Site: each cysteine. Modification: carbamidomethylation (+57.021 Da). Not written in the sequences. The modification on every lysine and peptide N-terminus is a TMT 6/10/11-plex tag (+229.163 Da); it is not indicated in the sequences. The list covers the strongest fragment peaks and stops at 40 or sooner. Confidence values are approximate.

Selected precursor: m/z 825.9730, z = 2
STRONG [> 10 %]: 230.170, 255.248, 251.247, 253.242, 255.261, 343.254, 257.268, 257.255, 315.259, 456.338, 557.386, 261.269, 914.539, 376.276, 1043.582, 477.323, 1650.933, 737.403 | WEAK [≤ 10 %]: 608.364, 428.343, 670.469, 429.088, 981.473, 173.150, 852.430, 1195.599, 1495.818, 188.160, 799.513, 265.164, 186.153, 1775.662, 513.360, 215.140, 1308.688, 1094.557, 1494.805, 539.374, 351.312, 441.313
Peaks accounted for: [(376.276, "y1"), (477.323, "y2"), (608.364, "y3"), (737.403, "y4"), (852.430, "y5"), (981.473, "y6"), (1094.557, "y7"), (1195.599, "y8"), (1308.688, "y9"), (343.254, "b1"), (456.338, "b2"), (557.386, "b3"), (670.469, "b4"), (799.513, "b5"), (914.539, "b6"), (1043.582, "b7"), (539.374, "b3-H2O"), (315.259, "a1"), (428.343, "a2"), (1650.933, "parent"), (230.170, "tag ion")]
Peptide call: LITLEDEMTK, near certain, 99%
Mods: only the fixed ones
Theoretical neutral mass: 1649.9316 Da
Precursor mass error: -0.1 ppm
Matched intensity: 46%
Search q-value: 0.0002
Species: Cyprinodon variegatus

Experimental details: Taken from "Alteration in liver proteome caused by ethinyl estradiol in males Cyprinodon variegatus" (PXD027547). Species: Cyprinodon variegatus. Digestion of the proteins employed trypsin. Data acquired on LTQ Orbitrap Elite.